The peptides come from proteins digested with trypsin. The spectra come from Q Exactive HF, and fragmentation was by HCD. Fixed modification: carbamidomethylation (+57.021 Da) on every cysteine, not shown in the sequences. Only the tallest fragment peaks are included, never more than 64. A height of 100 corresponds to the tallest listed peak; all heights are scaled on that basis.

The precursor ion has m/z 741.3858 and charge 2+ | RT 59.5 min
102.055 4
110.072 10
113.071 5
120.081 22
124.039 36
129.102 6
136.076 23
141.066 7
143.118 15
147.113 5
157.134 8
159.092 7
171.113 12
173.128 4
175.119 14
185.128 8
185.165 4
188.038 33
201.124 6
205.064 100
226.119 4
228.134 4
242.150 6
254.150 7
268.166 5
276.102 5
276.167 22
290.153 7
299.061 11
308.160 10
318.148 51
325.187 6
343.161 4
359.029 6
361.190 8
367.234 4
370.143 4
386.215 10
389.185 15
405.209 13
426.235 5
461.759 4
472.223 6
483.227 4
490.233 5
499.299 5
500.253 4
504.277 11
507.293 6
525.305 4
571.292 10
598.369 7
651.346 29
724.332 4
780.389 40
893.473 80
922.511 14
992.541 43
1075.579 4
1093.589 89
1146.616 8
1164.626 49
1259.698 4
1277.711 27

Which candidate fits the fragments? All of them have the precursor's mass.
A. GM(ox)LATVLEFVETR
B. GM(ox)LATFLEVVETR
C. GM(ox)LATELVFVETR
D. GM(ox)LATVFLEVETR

A.

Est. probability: 99%
Labelled peaks: b2+ (205.06); y9+ (1093.59); y7+ (893.47); b3+ (318.15); y10+ (1164.63); y8+ (992.54); y6+ (780.39); y5+ (651.35); y11+ (1277.71); immonium F (120.08); y2+ (276.17); b4+ (389.19); y1+ (175.12); y3+ (405.21); y4+ (504.28); b6-H2O+ (571.29); y10-H2O+ (1146.62); int LA (185.13); a4+ (361.19); int LA-CO (157.13); b3-CH4SO+ (254.15); b2-CH4SO+ (141.07); a3+ (290.15); b5-H2O+ (472.22); int TV (201.12); b4-CH4SO+ (325.19); b5-CH4SO+ (426.24); b5+ (490.23); b6-CH4SO+ (525.31); int TV-CO (173.13); immonium E (102.06); y9-H2O+ (1075.58); y11-H2O+ (1259.70)